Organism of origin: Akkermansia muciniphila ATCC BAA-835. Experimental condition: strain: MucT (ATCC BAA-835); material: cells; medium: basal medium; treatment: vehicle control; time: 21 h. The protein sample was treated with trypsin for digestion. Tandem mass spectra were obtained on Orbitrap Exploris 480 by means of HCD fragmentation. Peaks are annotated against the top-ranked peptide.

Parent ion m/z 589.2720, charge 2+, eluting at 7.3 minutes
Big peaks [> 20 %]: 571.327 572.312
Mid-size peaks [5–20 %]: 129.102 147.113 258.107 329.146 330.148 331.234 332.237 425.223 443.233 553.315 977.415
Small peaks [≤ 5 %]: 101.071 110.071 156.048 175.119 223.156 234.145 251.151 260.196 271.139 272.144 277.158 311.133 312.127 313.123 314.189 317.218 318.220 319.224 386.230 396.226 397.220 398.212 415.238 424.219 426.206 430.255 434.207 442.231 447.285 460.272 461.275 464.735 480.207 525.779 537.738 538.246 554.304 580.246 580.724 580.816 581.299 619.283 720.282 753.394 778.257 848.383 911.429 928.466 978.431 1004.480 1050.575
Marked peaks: 175.119 -> y1, 977.415 -> y10, 480.207 -> y10-H2O(2+)
Hits: {"VTSGCNNANAAR": "possible"}
Neutral mass: 1176.529 Da